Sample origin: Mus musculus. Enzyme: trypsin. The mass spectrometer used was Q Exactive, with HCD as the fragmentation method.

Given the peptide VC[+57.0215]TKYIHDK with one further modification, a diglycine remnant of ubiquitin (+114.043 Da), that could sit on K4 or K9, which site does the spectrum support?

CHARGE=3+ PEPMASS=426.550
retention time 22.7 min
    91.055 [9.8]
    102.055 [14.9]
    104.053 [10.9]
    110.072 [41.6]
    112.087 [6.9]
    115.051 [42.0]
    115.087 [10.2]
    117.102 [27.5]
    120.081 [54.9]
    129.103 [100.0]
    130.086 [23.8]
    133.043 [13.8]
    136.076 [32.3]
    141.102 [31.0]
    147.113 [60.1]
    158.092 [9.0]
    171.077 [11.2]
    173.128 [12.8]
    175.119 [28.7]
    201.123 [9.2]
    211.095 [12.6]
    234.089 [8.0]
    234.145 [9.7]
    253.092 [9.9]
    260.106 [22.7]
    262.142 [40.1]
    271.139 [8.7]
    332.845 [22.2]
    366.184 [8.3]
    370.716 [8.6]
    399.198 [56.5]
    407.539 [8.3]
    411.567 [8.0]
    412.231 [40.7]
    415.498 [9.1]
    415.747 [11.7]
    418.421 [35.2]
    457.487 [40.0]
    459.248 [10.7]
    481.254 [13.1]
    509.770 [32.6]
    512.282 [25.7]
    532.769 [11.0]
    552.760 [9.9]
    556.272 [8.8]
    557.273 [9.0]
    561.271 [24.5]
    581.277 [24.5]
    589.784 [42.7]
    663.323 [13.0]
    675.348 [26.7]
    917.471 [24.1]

Supporting ion data: y(1) at 147.113, y(2) at 262.142 and y(3) at 399.198. Fit: K4, not K9. The site turns out to be K4: VC[+57.0215]TK[+114.0429]YIHDK.

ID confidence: 99%
Peak annotations: 110.072 = Imm-H | 129.103 = y(1)-H2O | 130.086 = y(1)-NH3 | 133.043 = Imm-C(cam) | 136.076 = Imm-Y | 147.113 = y(1) | 260.106 = b(2) | 262.142 = y(2) | 399.198 = y(3) | 459.248 = y(6)^2 | 509.770 = y(7)^2 | 512.282 = y(4) | 581.277 = y(8)-NH3^2 | 589.784 = y(8)^2 | 675.348 = y(5)